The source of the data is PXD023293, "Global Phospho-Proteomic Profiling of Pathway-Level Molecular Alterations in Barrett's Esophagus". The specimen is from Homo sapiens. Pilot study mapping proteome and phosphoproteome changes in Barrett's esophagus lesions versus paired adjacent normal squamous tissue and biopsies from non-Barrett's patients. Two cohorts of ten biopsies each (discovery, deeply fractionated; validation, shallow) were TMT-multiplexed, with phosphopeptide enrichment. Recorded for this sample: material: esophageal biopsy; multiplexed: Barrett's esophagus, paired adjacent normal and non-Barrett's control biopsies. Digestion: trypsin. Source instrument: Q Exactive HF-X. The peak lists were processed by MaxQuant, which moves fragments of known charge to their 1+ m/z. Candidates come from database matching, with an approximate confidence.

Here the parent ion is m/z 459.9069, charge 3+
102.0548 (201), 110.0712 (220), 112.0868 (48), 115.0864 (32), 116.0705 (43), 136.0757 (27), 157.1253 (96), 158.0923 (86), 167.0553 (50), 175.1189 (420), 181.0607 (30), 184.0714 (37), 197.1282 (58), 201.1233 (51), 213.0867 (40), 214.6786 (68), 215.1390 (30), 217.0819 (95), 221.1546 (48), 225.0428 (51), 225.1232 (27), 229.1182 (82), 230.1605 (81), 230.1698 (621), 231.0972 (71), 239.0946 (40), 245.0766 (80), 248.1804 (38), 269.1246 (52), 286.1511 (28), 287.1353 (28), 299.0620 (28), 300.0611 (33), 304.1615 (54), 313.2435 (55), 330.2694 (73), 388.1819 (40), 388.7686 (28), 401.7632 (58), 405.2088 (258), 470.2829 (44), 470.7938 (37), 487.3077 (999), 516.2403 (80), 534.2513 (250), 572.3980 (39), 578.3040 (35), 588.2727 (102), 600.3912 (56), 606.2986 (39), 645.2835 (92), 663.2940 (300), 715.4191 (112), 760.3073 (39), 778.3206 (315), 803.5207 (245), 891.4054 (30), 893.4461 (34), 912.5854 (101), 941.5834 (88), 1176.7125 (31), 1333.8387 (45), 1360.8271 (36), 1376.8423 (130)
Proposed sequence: K(tmt)ELDEETER - medium, 80% or (tmt)-KELDEETER - very low, 15%
Too few site-determining ions to place the modification firmly.
Source protein: Periplakin (PPL, O60437)
Interpreted peaks for the first candidate: imm E (102.0548), imm R-NH3 (112.0868), y1-NH3 (158.0923), y1 (175.1189), LD-CO internal (201.1233), ET-H2O internal (213.0867), DE-CO internal (217.0819), LD internal (229.1182), intact tag (230.1698), ET internal (231.0972), DE internal (245.0766), y2-H2O (286.1511), y2-NH3 (287.1353), y2 (304.1615), a1 (330.2694), y3-NH3 (388.1819), y3 (405.2088), b2-NH3 (470.2829), b2 (487.3077), y4-H2O (516.2403), y4 (534.2513), a3 (572.3980), b3 (600.3912), y5-H2O (645.2835), y5 (663.2940), b4 (715.4191), y6-H2O (760.3073), y6 (778.3206), y7 (891.4054)